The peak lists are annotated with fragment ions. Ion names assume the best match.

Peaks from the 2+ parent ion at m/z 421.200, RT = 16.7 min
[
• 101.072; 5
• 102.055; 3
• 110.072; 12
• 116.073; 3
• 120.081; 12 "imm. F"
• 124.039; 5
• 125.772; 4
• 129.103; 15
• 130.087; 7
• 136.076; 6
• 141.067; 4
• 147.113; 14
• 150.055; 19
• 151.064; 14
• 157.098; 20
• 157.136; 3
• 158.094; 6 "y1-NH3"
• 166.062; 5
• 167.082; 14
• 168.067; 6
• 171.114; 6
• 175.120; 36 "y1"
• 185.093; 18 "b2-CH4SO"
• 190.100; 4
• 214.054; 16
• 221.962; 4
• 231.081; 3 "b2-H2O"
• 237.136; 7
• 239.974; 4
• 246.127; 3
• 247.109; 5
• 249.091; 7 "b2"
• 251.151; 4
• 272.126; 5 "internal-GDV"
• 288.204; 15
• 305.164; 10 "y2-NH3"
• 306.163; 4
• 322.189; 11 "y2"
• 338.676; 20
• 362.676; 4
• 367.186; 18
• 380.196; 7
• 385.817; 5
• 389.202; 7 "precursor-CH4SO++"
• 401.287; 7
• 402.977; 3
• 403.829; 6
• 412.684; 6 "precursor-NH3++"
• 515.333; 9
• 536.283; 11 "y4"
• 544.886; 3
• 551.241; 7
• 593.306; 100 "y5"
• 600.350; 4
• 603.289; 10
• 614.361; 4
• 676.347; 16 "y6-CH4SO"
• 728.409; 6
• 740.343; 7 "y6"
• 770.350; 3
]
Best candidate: TM(+15.99)GDVFR 99%
Explained intensity: 42%
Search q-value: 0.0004
Protein match: Mitochondrial distribution and morphology protein 38 (MDM38, Q08179)
Protein positions: 132-138
Species: Saccharomyces cerevisiae

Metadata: Material from Saccharomyces cerevisiae was analysed. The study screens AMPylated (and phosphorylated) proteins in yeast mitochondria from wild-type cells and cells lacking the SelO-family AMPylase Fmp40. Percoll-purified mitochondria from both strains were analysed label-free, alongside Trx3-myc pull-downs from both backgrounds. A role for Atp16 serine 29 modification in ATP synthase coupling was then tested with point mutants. Recorded for this sample: material: mitochondria; genotype: wild type; method: Orbitrap Exploris 480, DDA positive mode. The sample was digested using trypsin. Precursor fragmentation: HCD.